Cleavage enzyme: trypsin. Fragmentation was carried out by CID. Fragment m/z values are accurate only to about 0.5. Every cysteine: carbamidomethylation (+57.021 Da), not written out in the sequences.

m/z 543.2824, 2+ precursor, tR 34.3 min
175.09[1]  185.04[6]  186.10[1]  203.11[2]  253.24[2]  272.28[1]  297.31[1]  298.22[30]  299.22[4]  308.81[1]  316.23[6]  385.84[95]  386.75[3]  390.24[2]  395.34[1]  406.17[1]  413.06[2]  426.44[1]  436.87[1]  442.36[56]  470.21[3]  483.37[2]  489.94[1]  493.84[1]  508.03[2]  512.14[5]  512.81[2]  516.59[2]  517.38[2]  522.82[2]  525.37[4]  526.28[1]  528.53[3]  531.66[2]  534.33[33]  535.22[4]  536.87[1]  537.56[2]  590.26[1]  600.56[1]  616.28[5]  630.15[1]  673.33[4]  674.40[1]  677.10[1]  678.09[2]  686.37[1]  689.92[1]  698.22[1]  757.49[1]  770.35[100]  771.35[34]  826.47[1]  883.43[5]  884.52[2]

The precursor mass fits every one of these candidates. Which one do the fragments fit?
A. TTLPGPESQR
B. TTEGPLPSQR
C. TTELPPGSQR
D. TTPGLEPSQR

Answer: A
Matched b and y ion counts: 13 for A, 6 for B, 6 for C and 8 for D.

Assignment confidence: 0.99
Ion assignments: y_5 616.28; y_6 673.33; y_7 770.35; y_7++ 385.84; y_8++ 442.36; b_3 316.23; b_5 470.21; b_2-H2O 185.04; b_3-H2O 298.22; precursor-H2O++ 534.33; y_6 13C 674.40; y_7 13C 771.35